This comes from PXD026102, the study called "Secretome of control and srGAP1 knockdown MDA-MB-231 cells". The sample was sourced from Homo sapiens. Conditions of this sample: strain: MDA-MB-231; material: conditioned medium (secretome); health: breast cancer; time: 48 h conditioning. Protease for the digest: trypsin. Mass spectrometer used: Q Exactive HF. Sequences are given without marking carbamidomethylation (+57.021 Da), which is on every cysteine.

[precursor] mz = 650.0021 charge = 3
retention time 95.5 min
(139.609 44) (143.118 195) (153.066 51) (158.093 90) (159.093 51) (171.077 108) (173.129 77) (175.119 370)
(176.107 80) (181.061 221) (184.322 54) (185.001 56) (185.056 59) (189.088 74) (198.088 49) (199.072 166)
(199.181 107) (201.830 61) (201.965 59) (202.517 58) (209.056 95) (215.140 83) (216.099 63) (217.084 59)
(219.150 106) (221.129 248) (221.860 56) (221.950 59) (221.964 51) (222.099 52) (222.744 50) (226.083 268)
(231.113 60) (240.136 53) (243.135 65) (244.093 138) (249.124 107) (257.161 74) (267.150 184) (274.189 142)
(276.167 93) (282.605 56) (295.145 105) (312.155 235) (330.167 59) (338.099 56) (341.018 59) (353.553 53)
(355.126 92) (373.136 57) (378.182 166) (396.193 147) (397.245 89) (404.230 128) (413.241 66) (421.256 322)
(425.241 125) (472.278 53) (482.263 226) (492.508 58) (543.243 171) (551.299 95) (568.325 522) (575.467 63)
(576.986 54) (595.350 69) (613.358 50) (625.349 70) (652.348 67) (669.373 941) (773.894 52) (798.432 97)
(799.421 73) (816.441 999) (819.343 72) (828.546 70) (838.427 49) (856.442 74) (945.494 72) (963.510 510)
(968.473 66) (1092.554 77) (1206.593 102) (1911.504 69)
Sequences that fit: {"ESLIGLENEFFTFFVR": "99%"}
Modified residues: none | Monoisotopic mass: 1946.9778 Da | Bond coverage: 12 of 15 | From protein: Protocadherin Fat 1 (FAT1, Q14517) | Residues: 2659-2674 | Species: Homo sapiens | Stretches of unproven order: E1-S2, I4-L6
Fragment annotation:
- y1, 175.119
- y2, 274.189
- y3, 421.256
- y4, 568.325
- y5, 669.373
- y6, 816.441
- y7, 963.510
- y7++, 482.263
- y8, 1092.554
- y9, 1206.593
- b2, 217.084
- b3, 330.167
- b6, 613.358
- b8, 856.442
- y1-NH3, 158.093
- y2-NH3, 257.161
- y3-NH3, 404.230
- y4-NH3, 551.299
- y5-NH3, 652.348
- y6-H2O, 798.432
- y6-NH3, 799.421
- y7-H2O, 945.494
- b2-H2O, 199.072
- b3-H2O, 312.155
- b4-H2O, 425.241
- b6-H2O, 595.350
- b8-H2O, 838.427
- a2, 189.088
- internal LE-CO, 215.140
- internal EN-CO, 216.099
- internal FT-CO, 221.129
- internal EN-H2O, 226.083
- internal FT-H2O, 231.113
- internal LE, 243.135
- internal EN, 244.093
- internal FT, 249.124
- internal FF-CO, 267.150
- internal FF, 295.145
- internal ENE-H2O, 355.126
- internal ENE, 373.136
- internal FFT-H2O, 378.182
- internal FFT, 396.193
- internal IGLE, 413.241